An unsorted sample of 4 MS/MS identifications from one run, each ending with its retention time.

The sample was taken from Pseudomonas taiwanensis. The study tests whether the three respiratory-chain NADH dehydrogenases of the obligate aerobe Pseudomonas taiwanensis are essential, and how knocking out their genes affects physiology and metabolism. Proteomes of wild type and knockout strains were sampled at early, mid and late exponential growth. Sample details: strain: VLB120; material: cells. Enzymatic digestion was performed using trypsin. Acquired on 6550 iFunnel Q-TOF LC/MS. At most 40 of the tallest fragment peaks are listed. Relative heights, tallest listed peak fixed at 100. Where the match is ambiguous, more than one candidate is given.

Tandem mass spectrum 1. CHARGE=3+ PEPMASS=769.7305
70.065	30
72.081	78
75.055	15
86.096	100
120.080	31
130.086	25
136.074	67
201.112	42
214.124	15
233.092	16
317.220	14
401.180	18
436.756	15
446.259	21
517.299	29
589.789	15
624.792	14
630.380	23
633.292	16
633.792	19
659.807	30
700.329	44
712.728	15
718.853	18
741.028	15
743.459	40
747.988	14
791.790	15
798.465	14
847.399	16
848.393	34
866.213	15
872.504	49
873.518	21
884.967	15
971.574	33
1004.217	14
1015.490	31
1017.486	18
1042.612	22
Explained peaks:
70.07  Imm-P
72.08  Imm-V
86.10  Imm-L/I
120.08  Imm-F
130.09  y1-NH3+
136.07  Imm-Y
317.22  y3+
436.76  y8++
446.26  y4+
517.30  y5+
630.38  y6+
700.33  b7+
743.46  y7+
847.40  b8+
872.50  y8+
971.57  y9+
1015.49  b10+
1042.61  y10+
Proposed sequence: DPSGPFVFPAYSAVELIAEGIK [0.99]
tR = 101.3 min

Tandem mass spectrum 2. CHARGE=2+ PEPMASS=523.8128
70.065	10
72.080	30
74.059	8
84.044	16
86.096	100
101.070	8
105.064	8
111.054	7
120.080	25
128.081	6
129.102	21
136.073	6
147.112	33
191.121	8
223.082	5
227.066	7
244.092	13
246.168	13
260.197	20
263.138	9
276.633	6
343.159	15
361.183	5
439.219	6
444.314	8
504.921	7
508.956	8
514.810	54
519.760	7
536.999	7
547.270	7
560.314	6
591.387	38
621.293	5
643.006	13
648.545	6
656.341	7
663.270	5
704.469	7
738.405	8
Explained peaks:
72.08  Imm-V
84.04  Imm-Q-NH3
86.10  Imm-L/I
101.07  a1+
120.08  Imm-F
129.10  y1-H2O+
147.11  y1+
227.07  b2-NH3+
244.09  b2+
260.20  y2+
343.16  b3+
439.22  b4-NH3+
444.31  y4+
514.81  prec-H2O++
591.39  y5+
656.34  b6-H2O+
704.47  y6+
Proposed sequence: QDVIFALLK [0.99]
tR = 59.5 min

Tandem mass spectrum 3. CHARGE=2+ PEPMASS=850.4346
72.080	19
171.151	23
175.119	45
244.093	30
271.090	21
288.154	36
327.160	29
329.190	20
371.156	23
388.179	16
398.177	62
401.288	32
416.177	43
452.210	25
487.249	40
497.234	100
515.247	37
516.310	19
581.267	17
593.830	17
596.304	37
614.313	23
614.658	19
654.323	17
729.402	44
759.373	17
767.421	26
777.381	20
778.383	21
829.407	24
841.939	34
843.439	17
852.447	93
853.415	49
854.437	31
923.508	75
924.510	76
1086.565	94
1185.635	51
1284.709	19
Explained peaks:
72.08  Imm-V
175.12  y1+
244.09  b3+
401.29  y3+
416.18  b5+
487.25  a6+
497.23  b6-H2O+
515.25  b6+
516.31  y4+
596.30  b7-H2O+
614.31  b7+
759.37  b8-H2O+
767.42  y6+
777.38  b8+
841.94  prec-NH3++
923.51  y8+
924.51  y8+ isotope
1086.57  y9+
1185.64  y10+
1284.71  y11+
Proposed sequence: GADATVVYGVNHDILR [0.99]
tR = 31.3 min

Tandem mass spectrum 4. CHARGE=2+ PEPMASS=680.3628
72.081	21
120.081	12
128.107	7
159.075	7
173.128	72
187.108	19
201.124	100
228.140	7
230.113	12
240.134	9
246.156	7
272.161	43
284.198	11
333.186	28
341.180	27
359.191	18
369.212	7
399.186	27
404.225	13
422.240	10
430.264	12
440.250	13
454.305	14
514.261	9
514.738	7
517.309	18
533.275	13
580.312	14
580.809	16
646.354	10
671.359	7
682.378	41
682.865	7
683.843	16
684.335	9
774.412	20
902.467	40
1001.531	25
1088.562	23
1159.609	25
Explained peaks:
72.08  Imm-V
159.08  int(AS)
173.13  a2+
187.11  int(SV)
201.12  b2+
230.11  int(ASA)
246.16  y2+
272.16  b3+
333.19  y3+
341.18  b4-H2O+
359.19  b4+
404.23  y4+
440.25  b5-H2O+
517.31  y5+
580.31  y11++
580.81  y11++ isotope
646.35  y6+
671.36  prec-H2O++
774.41  y7+
902.47  y8+
1001.53  y9+
1088.56  y10+
1159.61  y11+
Proposed sequence: TVASVQQELASAR [0.99]
tR = 20.0 min